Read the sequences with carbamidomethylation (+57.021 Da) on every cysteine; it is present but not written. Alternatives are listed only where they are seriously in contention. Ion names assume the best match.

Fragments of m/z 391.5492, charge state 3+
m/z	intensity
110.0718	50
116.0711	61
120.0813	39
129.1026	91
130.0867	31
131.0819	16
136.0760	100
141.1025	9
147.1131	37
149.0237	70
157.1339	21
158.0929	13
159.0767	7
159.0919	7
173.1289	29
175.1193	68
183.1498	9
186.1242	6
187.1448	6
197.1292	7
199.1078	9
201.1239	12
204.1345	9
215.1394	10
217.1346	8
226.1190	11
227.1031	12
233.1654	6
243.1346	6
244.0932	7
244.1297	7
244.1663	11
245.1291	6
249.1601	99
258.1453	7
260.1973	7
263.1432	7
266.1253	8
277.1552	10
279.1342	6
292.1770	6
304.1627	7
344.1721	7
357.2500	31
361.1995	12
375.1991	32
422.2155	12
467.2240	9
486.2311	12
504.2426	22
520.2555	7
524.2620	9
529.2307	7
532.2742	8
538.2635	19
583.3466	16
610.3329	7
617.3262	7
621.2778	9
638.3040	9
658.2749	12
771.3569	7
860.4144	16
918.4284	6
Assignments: 157.1339 (a2), 158.0929 (y1-NH3), 175.1193 (y1), 304.1627 (y2), 375.1991 (y3), 486.2311 (y4-H2O), 504.2426 (y4), 617.3262 (y5), 860.4144 (y7)
Proposed peptide: ALKDQLEAER
Match probability: 99%
Lower-ranked matches: none in contention
Mods: none | Elemental formula: C49H85N15O18 | Mass error: +5.2 ppm | Explained intensity: 16% | Protein match: Centrosomal protein of 131 kDa (Cep131, Q62036) | Species: Mus musculus | Observed mass: 1171.626 Da | Residues whose order the peaks leave open: A1-K3, D4-Q5

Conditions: The sample comes from Mus musculus. Conditions of this sample: strain: C57BL/6J; material: isolated lung alveolar type 2 cells; genotype: Sftpc I73T knock-in with Emc3 deletion in AT2 cells (I73T/CreERT;Emc3 flox/flox). Digestion was done with trypsin. MS2 spectra: HCD, acquired on Q Exactive HF.